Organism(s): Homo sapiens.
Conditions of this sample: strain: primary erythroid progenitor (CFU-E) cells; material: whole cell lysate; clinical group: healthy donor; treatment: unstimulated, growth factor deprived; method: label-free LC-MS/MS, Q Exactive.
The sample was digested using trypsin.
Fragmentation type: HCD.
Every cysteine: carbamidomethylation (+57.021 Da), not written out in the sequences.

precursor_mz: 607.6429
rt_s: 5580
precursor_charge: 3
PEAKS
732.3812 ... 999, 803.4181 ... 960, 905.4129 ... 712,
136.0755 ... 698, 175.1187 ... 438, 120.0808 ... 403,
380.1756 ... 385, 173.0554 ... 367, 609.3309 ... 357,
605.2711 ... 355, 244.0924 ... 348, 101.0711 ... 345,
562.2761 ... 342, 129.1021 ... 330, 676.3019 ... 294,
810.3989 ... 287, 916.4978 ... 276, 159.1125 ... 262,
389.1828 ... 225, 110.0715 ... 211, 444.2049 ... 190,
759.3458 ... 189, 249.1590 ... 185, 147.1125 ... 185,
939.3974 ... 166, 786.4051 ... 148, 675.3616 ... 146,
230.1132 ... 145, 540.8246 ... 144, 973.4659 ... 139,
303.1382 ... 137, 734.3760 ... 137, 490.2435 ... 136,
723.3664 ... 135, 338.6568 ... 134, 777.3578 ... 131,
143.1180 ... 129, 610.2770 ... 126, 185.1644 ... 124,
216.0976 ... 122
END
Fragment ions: 732.3812 [y6], 803.4181 [y7], 905.4129 [b8], 175.1187 [y1], 380.1756 [b7-H2O++], 605.2711 [b5], 101.0711 [immonium Q], 562.2761 [y4], 676.3019 [b6], 916.4978 [y8], 389.1828 [b7++], 444.2049 [b8-H2O++], 759.3458 [b7-H2O], 675.3616 [y5], 230.1132 [internal-TQ], 303.1382 [b5++], 490.2435 [b4], 338.6568 [b6++], 777.3578 [b7]
ID: RSVM[Oxidation]DATQIAGLNCLR
Confidence in the match: high, 99%
Mods: oxidation on M4 | Elemental formula: C73H129N25O25S2 | Calculated monoisotopic mass: 1819.9033 Da | Mass error: +2.0 ppm | Matched intensity: 57% | Species: Homo sapiens | Measured neutral mass: 1819.907 Da | Stretches of unproven order: R1-M4, N13-L15